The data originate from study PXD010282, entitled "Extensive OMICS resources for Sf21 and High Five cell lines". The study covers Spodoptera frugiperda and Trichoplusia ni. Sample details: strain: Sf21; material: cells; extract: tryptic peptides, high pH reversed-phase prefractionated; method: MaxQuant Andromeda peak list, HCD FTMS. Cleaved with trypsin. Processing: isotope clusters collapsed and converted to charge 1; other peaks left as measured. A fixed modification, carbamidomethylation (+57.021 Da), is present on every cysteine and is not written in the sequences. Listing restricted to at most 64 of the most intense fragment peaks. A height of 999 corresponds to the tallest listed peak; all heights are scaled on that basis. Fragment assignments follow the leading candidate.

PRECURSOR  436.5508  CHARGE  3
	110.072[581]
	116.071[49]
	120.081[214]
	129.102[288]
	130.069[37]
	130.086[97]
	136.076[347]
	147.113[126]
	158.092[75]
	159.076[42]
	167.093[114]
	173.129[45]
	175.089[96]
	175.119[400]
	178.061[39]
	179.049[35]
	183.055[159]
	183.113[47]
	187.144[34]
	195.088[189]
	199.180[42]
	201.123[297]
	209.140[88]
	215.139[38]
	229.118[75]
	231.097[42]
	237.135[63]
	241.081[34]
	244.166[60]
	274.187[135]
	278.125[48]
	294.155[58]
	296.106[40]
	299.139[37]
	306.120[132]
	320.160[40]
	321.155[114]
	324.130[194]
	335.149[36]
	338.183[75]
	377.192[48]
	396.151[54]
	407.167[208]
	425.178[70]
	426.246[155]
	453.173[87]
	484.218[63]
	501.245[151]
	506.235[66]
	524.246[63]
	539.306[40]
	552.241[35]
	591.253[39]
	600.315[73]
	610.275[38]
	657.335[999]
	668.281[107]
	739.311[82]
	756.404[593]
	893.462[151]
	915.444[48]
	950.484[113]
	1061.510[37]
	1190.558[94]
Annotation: 175.119 y1 +R, 338.183 y2 +Y, 501.245 y3 +Y, 600.315 y4 +V, 657.335 y5 +G, 756.404 y6 +V, 893.462 y7 +H, 950.484 y8 +G, 229.118 b2 +VE, 552.241 b5 +EGH, 158.092 y1-NH3, 321.155 y2-NH3, 484.218 y3-NH3, 1061.510 y9-H2O, 1190.558 y10-H2O, 201.123 a2, 524.246 a5, 167.093 int(GH-CO), 195.088 int(GH), 209.140 int(HV-CO), 237.135 int(HV), 294.155 int(GHV), 306.120 int(EGH-H2O), 320.160 int(GVY), 324.130 int(EGH), 453.173 int(EEGH), 110.072 H immonium, 136.076 Y immonium
Ranked matches:
1) VEEGHVGVYYR (99%)
Mods: none | Chemical formula: C59H86N16O18 | Explained intensity: 66% | Bond coverage: 9 of 10 | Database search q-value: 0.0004